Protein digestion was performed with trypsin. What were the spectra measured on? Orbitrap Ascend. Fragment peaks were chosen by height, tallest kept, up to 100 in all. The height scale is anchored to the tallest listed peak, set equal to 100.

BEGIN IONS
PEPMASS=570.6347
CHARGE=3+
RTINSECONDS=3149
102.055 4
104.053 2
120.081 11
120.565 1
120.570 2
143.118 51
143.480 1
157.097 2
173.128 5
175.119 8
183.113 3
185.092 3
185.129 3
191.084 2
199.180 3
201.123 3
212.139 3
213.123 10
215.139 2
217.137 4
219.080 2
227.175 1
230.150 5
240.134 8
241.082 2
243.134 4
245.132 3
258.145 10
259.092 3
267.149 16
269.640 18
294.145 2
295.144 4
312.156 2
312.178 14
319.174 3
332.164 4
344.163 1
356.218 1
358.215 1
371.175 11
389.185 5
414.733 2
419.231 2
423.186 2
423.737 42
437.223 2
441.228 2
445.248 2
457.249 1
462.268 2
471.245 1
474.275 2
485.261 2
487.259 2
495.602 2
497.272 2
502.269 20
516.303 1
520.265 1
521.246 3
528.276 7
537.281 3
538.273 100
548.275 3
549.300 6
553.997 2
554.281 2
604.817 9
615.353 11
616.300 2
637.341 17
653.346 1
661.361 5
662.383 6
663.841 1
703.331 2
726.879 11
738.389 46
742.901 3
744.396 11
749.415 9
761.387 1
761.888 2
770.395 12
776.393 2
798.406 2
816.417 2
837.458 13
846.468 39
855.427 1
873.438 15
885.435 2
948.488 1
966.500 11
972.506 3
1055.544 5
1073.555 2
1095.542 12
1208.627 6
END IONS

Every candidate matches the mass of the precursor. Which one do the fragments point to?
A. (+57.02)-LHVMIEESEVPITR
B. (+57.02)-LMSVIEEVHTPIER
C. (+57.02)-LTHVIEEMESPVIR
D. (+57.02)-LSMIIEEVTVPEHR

(D)
Per candidate, the matched b and y ions number 4 for A, 7 for B, 2 for C and 25 for D.

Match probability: 90%
What each peak is: 102.055 imm(E), 104.053 imm(M), 143.118 a1, 173.128 int(VT-CO), 175.119 y1, 183.113 int(VT-H2O), 191.084 int(SM-CO), 199.180 int(II-CO), 201.123 int(VT), 215.139 int(IE-CO), 217.137 int(MI-CO), 219.080 int(SM), 227.175 int(II), 230.150 a2, 240.134 b2-H2O, 241.082 int(EE-H2O), 243.134 int(IE), 245.132 int(MI), 258.145 b2, 259.092 int(EE), 269.640 y4++, 312.178 y2, 319.174 y5++, 332.164 int(SMI), 356.218 int(IIE), 358.215 int(MII), 371.175 b3-H2O, 389.185 b3, 419.231 y7++, 445.248 int(SMII), 471.245 int(IEEV), 474.275 a4, 485.261 int(IIEE), 487.259 int(MIIE), 502.269 b4, 520.265 y4-H2O, 521.246 y4-NH3, 538.273 y4, 548.275 y9++, 604.817 y10++, 615.353 b5, 637.341 y5, 661.361 y11++, 726.879 y12++, 738.389 y6, 744.396 b6, 761.387 y13-H2O++, 761.888 y13-NH3++, 770.395 y13++, 837.458 y7, 855.427 b7-H2O, 873.438 b7, 948.488 y8-H2O, 966.500 y8, 972.506 b8, 1055.544 b9-H2O, 1073.555 b9, 1095.542 y9, 1208.627 y10